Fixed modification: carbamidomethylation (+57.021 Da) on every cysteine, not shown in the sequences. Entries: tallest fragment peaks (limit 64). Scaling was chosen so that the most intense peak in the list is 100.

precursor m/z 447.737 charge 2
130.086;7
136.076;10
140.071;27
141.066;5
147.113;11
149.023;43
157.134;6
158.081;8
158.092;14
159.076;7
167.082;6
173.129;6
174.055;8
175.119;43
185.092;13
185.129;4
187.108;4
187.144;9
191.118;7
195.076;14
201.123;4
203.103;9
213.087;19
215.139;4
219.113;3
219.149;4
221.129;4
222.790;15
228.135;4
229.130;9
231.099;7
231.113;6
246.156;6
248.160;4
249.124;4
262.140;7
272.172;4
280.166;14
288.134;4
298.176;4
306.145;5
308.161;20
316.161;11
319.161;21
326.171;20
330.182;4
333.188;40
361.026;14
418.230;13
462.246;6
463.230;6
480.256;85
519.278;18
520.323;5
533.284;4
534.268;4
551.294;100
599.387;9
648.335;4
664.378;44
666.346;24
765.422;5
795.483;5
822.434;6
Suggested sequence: ETLAFSAR 99%
Modifications: none | Chemical formula: C39H63N11O13 | Intensity explained: 57% | Bonds covered: 7 of 7 | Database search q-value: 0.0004 | Order not shown by the fragments: none
Explained peaks: y5 (551.29), y4 (480.26), y6 (664.38), y1 (175.12), y3 (333.19), b3-H2O (326.17), b2-H2O (213.09), y1-NH3 (158.09), y3-NH3 (316.16), a2 (203.10), y2-NH3 (229.13), internal-TL-CO (187.14), internal-SA (159.08), b2 (231.10), internal-AF-CO (191.12), y2 (246.16), internal-LA-CO (157.13), y4-H2O (462.25), y4-NH3 (463.23), y7 (765.42), internal-AFS (306.15), internal-SA-H2O (141.07), internal-LA (185.13), internal-AFS-H2O (288.13), internal-TL (215.14), y5-NH3 (534.27), y5-H2O (533.28), internal-AF (219.11)

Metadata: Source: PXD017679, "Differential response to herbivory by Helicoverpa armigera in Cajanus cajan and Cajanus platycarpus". The specimen is from Cajanus cajan. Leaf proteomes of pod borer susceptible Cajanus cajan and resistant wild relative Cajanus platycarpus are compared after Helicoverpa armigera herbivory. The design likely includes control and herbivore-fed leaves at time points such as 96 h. Conditions of this sample: material: leaf. Enzymatic digestion was performed using trypsin. The instrument in this experiment was Q Exactive HF.